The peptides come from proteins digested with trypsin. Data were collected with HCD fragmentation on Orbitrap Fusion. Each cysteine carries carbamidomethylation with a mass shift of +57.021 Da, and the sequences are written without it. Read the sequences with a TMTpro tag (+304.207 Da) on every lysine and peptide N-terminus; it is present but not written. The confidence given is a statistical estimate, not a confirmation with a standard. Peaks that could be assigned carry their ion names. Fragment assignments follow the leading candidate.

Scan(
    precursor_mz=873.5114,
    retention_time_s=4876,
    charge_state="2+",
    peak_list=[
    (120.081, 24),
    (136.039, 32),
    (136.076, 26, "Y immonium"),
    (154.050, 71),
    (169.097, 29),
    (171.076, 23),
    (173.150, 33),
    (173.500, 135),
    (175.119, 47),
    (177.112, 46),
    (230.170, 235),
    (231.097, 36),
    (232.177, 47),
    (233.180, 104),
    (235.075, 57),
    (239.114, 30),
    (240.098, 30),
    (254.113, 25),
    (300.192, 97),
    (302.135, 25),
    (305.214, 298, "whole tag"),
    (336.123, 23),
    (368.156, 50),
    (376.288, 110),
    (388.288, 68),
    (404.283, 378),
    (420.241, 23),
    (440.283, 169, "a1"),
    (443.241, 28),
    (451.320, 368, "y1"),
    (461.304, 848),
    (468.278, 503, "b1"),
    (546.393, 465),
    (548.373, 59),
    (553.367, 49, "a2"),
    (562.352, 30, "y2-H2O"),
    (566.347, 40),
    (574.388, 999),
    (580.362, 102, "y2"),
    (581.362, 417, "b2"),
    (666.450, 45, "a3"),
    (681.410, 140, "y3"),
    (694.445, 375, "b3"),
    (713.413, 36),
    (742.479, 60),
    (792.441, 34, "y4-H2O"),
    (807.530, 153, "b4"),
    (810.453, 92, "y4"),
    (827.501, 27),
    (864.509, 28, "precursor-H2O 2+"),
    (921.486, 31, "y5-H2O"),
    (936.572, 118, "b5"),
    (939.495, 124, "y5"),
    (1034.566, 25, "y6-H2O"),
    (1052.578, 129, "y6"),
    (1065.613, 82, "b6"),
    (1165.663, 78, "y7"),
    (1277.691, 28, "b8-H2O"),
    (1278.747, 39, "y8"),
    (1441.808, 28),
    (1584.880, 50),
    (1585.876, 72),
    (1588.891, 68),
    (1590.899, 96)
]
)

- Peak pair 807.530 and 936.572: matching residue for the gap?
  The step is 129.042; glutamate (E) has residue mass 129.043 and matches it.

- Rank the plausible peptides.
  YLLLEETEK, probability 99%

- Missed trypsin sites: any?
  No, none.

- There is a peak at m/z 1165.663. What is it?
  Assignment for m/z 1165.663: y7, i.e. the last 7 residues (LLEETEK), charge 1+.

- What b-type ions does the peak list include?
  b1, b2, b3, b4, b5 and b6.

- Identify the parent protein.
  MTSS I-BAR domain containing 1 (Mtss1, A0ABK0LKU5), residues 204 to 212; the same sequence is also encoded elsewhere (other genes: 2).